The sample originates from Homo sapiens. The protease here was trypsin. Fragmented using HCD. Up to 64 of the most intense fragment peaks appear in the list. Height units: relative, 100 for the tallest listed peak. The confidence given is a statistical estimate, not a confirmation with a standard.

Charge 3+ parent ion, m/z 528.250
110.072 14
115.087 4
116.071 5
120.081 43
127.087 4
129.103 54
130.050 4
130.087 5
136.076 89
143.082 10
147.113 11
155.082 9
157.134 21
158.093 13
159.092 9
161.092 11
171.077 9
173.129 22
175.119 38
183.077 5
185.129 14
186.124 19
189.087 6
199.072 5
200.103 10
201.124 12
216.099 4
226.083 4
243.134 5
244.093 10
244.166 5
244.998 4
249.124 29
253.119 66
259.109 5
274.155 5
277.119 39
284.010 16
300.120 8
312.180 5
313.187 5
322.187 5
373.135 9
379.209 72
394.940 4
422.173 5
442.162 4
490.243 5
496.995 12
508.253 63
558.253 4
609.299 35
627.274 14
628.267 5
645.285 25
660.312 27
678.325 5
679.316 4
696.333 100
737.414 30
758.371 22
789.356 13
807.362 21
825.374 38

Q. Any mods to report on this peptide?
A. Negative.

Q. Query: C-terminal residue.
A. Arginine, symbol R.

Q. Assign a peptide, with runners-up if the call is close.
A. GKNEESLESTEGFR, 99%

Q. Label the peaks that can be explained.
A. y1 +R (175.119); y2 +F (322.187); y3 +G (379.209); y4 +E (508.253); y5 +T (609.299); y6 +S (696.333); y7 +E (825.374); b2 +GK (186.124); b5 +NEE (558.253); b6 +S (645.285); b7 +L (758.371); y1-NH3 (158.093); y4-H2O (490.243); y6-H2O (678.325); y7-H2O (807.362); b6-H2O (627.274); int(ST-CO) (161.092); int(ST-H2O) (171.077); int(SL-CO) (173.129); int(ST) (189.087); int(SL) (201.124); int(NE-CO) (216.099); int(NE-H2O) (226.083); int(LE) (243.134); int(NE) (244.093); int(NEE) (373.135); imm. F (120.081)

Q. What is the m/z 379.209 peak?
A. m/z 379.209 is y3: the last 3 residues (GFR), charge 1+.

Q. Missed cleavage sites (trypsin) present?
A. 1; cleavage was missed after K2.

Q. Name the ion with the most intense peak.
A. You are looking at y6 at m/z 696.333, which corresponds to the last 6 residues (STEGFR), charge 1+.